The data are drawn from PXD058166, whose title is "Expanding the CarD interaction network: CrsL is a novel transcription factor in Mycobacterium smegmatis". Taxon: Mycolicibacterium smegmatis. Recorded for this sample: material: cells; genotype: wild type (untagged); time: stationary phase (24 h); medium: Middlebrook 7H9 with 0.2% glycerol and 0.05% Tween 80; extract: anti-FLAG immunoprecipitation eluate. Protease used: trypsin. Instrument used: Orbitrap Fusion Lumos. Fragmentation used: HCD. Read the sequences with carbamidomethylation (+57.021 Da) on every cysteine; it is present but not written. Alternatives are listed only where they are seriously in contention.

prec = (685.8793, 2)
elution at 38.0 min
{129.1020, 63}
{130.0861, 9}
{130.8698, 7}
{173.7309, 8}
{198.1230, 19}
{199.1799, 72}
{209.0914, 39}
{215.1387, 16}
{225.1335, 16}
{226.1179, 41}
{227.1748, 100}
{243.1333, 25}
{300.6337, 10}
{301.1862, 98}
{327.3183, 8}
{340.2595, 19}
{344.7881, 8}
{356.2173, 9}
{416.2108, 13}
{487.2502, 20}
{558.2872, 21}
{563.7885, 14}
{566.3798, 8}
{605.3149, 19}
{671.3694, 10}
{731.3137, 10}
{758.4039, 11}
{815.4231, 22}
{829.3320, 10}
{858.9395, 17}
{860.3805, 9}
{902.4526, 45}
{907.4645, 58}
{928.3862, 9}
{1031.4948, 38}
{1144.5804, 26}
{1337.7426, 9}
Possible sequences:
- LLIESGSLAADPGK	very high, 99%
Modifications: none
Calculated mass: 1369.7453 Da
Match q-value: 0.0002
Protein's organism: Mycolicibacterium smegmatis
Measured neutral mass: 1369.744 Da
Peak identities: 129.1020 y1-H2O, 130.0861 y1-NH3, 199.1799 a2, 215.1387 internal IE-CO, 227.1748 b2, 243.1333 internal IE, 301.1862 y3, 340.2595 b3, 356.2173 internal LIE, 416.2108 y4, 487.2502 y5, 558.2872 y6, 563.7885 y12-H2O^2, 671.3694 y7, 758.4039 y8, 815.4231 y9, 902.4526 y10, 1031.4948 y11, 1144.5804 y12